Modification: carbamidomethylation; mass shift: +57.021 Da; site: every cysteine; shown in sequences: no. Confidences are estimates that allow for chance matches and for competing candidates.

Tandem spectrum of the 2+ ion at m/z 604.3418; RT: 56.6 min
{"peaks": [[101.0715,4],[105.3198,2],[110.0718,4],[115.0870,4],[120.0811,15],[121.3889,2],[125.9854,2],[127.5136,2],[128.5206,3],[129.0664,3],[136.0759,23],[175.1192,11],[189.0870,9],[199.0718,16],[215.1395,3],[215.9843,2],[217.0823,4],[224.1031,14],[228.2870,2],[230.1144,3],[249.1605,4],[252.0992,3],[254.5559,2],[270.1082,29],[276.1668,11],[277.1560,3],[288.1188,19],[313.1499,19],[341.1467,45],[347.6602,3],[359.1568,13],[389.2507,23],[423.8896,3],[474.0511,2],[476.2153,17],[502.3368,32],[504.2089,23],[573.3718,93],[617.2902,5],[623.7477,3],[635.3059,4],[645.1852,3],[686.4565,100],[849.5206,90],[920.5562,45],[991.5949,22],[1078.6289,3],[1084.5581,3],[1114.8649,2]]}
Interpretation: ESAAYLALLTR
Reliability: 0.99
Next best: none in contention
Modifications: none; Elemental formula: C54H90N14O17; Protein match: Structure-specific endonuclease subunit MUS81 (MUS81, Q96NY9); Taxon: Homo sapiens; Stretches of unproven order: none
Peaks accounted for: 686.4565 y6; 573.3718 y5; 849.5206 y7; 920.5562 y8; 341.1467 b4-H2O; 502.3368 y4; 270.1082 b3-H2O; 136.0759 imm(Y); 504.2089 b5-H2O; 389.2507 y3; 991.5949 y9; 288.1188 b3; 199.0718 b2-H2O; 359.1568 b4; 175.1192 y1; 276.1668 y2; 189.0870 a2; 617.2902 b6-H2O; 217.0823 b2; 635.3059 b6; 249.1605 internal-YL-CO; 1078.6289 y10; 277.1560 internal-YL; 215.1395 internal-LT; 230.1144 internal-SAA

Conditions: Sample source (organism): Homo sapiens. Conditions of this sample: strain: U2OS; material: cells; method: Q Exactive HF; fraction: F4. The peptides result from digestion with trypsin. Acquired with HCD fragmentation.